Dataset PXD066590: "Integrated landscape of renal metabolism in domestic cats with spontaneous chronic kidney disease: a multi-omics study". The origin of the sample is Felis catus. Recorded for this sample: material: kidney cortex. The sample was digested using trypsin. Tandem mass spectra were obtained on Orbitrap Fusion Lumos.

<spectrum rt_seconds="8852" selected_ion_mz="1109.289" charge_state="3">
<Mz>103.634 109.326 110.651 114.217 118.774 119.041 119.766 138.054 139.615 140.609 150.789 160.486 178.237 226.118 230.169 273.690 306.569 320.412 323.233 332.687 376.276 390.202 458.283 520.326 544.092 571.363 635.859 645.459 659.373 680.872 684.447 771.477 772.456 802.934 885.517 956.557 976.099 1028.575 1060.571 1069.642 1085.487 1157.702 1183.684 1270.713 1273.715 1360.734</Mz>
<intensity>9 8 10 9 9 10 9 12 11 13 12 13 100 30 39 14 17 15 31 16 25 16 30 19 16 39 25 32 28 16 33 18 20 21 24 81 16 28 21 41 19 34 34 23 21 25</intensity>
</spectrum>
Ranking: {"(tmt)-EVILSGGAINSPQLLMLSGVGNADDLRK(tmt)": "99%"}
Modifications: a TMT 6/10/11-plex tag on the N-terminus and a TMT 6/10/11-plex tag on K28
Molecular formula: C139[13C]8H251N37[15N]2O45S
Matched intensity: 54%
Cleavages seen: 14 of 27
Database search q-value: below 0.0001
From protein: Choline dehydrogenase (CHDH, A0ABI7ZAN6)
Protein positions: 321-348
Species: Felis catus
Neutral mass: 3324.845 Da
Order not shown by the fragments: E1-V2, P12-L15, M16-L17, G19-D25, L26-R27
Marked peaks: b8+ 956.557; b9+ 1069.642; b3+ 571.363; whole tag 230.169; b10+ 1183.684; b4+ 684.447; y3+ 645.459; y3++ 323.233; PQ internal 226.118; b2+ 458.283; y17++ 1028.575; y11+ 1360.734; y1+ 376.276; b7+ 885.517; b11+ 1270.713; y10+ 1273.715; y13++ 802.934; b5+ 771.477; y11++ 680.872